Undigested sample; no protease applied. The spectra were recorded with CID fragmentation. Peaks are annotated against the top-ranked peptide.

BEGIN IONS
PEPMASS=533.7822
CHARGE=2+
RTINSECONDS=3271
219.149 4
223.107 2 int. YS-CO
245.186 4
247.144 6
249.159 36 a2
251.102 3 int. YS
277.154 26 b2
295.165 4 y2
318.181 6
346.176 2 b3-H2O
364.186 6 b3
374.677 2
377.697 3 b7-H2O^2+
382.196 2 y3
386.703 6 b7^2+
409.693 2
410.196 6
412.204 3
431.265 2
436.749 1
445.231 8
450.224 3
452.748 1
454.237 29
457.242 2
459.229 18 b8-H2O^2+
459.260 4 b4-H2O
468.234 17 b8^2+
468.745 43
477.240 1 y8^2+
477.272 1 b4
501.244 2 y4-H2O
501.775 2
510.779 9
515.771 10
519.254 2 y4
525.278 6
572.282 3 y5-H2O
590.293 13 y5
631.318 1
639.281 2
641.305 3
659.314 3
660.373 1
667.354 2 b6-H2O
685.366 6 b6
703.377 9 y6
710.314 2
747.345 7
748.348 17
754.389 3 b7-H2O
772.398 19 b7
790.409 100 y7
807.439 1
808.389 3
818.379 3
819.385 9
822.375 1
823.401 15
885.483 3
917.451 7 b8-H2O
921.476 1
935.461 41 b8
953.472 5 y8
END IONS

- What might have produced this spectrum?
  * LYSLAHSYL: 0.99

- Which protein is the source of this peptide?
  Nuclear protein 1 (NUPR1, O60356), residues 29 to 37.

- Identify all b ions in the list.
  b2, b3, b4, b6, b7 and b8.

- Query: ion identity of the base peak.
  m/z 790.409 corresponds to y7, i.e. the last 7 residues (SLAHSYL), charge 1+.

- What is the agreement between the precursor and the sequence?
  The calculated value is m/z 533.7820, and the resulting error is +0.3 ppm.